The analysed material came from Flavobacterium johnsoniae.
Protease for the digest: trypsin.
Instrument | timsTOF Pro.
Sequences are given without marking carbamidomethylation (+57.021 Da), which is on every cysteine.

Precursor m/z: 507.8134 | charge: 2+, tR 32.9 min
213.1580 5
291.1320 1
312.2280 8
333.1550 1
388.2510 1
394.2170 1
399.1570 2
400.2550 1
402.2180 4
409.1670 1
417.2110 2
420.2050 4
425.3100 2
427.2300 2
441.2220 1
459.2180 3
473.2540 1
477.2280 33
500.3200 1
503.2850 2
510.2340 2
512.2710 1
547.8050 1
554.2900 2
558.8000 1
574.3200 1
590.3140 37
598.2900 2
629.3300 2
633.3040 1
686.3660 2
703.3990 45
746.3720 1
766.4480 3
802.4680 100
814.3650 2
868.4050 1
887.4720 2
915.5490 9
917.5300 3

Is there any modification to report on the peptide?
Nope.

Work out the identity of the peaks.
420.21 y4 | 477.23 y5 +G | 590.31 y6 +I | 703.40 y7 +L | 802.47 y8 +V | 915.55 y9 +I | 213.16 b2 +VI | 312.23 b3 +V | 425.31 b4 +L | 459.22 y5-H2O | 686.37 y7-NH3

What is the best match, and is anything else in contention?
1. VIVLIGSGEK | 0.99

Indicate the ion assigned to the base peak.
At m/z 802.4680 the ion is y8, which denotes the last 8 residues (VLIGSGEK), charge 1+.

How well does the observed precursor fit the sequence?
Theoretical m/z = 507.8133, thus error = +0.1 ppm.

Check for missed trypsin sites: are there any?
Missed sites: 0.

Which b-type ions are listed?
b2, b3 and b4.